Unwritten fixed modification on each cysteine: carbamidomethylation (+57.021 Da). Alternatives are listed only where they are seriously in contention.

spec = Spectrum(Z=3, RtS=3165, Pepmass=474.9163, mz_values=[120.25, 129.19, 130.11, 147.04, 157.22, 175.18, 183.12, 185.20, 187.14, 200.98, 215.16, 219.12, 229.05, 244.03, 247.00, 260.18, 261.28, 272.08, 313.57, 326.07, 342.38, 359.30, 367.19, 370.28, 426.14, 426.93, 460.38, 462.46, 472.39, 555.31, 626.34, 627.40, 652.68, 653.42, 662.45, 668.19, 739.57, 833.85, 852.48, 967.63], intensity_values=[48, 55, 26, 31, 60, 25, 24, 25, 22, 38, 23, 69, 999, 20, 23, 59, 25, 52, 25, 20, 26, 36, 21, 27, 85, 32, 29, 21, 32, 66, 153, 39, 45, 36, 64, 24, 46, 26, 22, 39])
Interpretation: VGDAIDLLAEGHGR (confidence 0.99)
Elemental formula: C60H99N19O21; Theoretical neutral mass: 1421.7263 Da; Precursor mass error: +0.5 ppm; Explained intensity: 69%; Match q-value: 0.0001; Stretches of unproven order: G2-D3, A4-I5, H12-G13
Peak annotations: 229.05 (b5(2+) or b7(3+)) | 626.34 (y6) | 426.14 (y4) | 555.31 (y5) | 662.45 (y13(2+)) | 129.19 (a2) | 272.08 (b3) | 739.57 (y7) | 627.40 (y6 iso1) | 967.63 (y9) | 370.28 (y7(2+)) | 175.18 (y1) | 185.20 (y3(2+)) | 215.16 (y2-NH3) | 852.48 (y8) | 244.03 (a3)

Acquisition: Sample species: Methylorubrum extorquens PA1. Recorded for this sample: strain: PA1; material: bacterial cells. Protease: trypsin. Instrument: Orbitrap Fusion, HCD. Fragment masses are of low resolution, good to about 0.5 m/z.